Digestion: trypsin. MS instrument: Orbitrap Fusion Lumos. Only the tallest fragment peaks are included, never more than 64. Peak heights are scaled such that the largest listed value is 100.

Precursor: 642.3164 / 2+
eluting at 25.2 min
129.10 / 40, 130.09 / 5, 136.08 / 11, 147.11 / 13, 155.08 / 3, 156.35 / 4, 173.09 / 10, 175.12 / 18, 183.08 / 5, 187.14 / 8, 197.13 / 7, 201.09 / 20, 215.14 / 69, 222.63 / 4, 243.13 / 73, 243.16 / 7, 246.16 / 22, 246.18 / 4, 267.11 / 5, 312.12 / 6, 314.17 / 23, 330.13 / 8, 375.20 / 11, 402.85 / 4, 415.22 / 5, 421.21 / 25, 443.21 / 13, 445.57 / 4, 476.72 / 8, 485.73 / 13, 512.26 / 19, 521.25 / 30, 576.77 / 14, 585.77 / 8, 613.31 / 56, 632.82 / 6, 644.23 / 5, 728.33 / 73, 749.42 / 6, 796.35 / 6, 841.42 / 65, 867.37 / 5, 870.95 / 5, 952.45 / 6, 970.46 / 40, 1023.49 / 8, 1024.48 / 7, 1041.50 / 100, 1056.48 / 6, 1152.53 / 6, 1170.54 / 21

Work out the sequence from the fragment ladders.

The uncharged mass of the precursor at m/z 642.3164 (2+) is 1282.618 Da.

y series, C-terminal end first, starting from the mass of water plus a proton (19.018):
y1 175.12: +156.10 = R
y2 246.16: +71.04 = A
y3 375.20: +129.04 = E
y4 512.26: +137.06 = H
y5 613.31: +101.05 = T
y6 728.33: +115.02 = tentatively D
y7 841.42: +113.09 = L/I
y8 970.46: +129.04 = E
y9 1041.50: +71.04 = A
y10 1170.54: +129.04 = E
From the final y ion to the full peptide (MH+): 113.09 = L/I

We read the b series from the N-terminus, starting from a proton (1.007):
b2 243.13: +242.12 = a gap, perhaps E + L/I, or K + N
b3 314.17: +71.04 = A
b4 443.21: +129.04 = E

Reading, N- to C-terminus: LEAEL{115.02}THEAR (unresolved stretches are given as masses). Read L as L or I.

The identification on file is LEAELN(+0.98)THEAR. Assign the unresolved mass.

- N(+0.98): calculated 115.027, observed 115.02
The peptide's calculated mass is 1282.615 Da.

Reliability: 99%
Assigned peaks: 173.09 [int. EA-CO], 175.12 [y1], 183.08 [int. EA-H2O], 201.09 [int. EA], 215.14 [a2], 243.13 [b2], 246.16 [y2], 267.11 [int. HE], 312.12 [int. EAE-H2O], 314.17 [b3], 330.13 [int. EAE], 375.20 [y3], 415.22 [a4], 421.21 [y7++], 443.21 [b4], 476.72 [y8-H2O++], 485.73 [y8++], 512.26 [y4], 521.25 [y9++], 576.77 [y10-H2O++], 585.77 [y10++], 613.31 [y5], 728.33 [y6], 841.42 [y7], 952.45 [y8-H2O], 970.46 [y8], 1023.49 [y9-H2O], 1024.48 [y9-NH3], 1041.50 [y9], 1152.53 [y10-H2O], 1170.54 [y10]